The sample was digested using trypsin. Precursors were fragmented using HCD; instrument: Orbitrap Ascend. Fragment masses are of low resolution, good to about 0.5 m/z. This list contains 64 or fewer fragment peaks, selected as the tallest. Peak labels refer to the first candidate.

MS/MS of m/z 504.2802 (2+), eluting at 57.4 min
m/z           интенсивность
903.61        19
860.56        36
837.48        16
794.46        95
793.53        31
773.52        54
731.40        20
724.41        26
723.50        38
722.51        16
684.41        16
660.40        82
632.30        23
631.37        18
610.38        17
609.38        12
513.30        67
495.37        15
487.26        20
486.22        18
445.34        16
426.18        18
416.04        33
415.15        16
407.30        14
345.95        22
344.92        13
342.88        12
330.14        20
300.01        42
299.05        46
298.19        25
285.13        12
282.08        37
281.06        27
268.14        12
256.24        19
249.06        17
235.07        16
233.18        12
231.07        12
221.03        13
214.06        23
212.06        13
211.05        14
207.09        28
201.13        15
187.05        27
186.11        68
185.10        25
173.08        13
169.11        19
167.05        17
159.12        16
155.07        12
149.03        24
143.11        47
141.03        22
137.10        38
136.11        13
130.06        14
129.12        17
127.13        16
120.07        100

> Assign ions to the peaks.
185.10 y1+ +R(+10.01), 426.18 y4+ +AAV, 513.30 y5+ +S, 660.40 y6+ +F, 773.52 y7+ +L, 860.56 y8+ +S, 235.07 b2+ +FS, 330.14 b3-H2O+, 207.09 a2+

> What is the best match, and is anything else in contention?
FSLFSAAVR(+10.01)
Conf.: almost certain, 99%

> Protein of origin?
Mitochondrial potassium channel (CCDC51, Q96ER9), residues 179 to 187; the same sequence is also encoded elsewhere (other genes: 1).

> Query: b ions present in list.
b2.

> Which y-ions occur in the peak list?
y1, y4, y5, y6, y7 and y8.

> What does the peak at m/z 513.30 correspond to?
m/z 513.30, ion y5+, the last 5 residues (SAAVR), charge 1+.